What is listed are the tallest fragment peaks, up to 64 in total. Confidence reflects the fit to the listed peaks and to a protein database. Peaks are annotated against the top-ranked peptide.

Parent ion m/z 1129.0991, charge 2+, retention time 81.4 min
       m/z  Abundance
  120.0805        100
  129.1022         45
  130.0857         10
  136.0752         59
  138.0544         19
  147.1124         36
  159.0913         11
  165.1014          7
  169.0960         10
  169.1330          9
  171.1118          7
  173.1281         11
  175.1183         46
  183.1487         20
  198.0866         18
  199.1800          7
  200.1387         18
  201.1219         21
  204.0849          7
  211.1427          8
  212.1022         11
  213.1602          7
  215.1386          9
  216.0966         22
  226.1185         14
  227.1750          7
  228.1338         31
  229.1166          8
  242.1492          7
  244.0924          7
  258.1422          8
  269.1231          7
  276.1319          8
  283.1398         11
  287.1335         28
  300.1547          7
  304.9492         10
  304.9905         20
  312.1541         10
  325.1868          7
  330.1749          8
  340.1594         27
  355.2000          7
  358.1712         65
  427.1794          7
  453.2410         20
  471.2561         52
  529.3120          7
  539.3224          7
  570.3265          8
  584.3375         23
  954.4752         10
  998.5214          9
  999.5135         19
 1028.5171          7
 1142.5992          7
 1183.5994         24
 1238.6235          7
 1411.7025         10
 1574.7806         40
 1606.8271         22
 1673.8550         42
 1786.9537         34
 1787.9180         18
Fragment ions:
147.11 → y1
954.48 → y8
1574.78 → y13
1673.86 → y14
1786.95 → y15
216.10 → b3
287.13 → b4
358.17 → b5
471.26 → b6
584.34 → b7
999.51 → b19^2
129.10 → y1-H2O
130.09 → y1-NH3
198.09 → b3-H2O
269.12 → b4-H2O
340.16 → b5-H2O
453.24 → b6-H2O
330.17 → a5
199.18 → internal-II-CO
201.12 → internal-DI-CO
213.16 → internal-IV
215.14 → internal-IT
227.18 → internal-II
229.12 → internal-DI
258.14 → internal-KE
120.08 → immonium F
136.08 → immonium Y
Proposed peptide: GSAAAIIVYDITKEETFSTLK (near certain)
Backbone bonds with an ion: 9 of 20
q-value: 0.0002
Organism: Mus musculus
Measured neutral mass: 2256.184 Da
Residues whose order the peaks leave open: G1-A3, Y9-K13, E14-T19

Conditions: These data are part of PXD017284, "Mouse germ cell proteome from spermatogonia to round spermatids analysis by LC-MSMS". Sample origin: Mus musculus. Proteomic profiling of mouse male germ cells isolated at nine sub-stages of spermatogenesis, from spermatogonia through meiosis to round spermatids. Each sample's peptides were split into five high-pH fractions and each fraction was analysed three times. The sample: material: male germ cells; fraction: fraction 4. Proteolysis was carried out with trypsin. Fragment spectra were generated by HCD and measured on Q Exactive HF.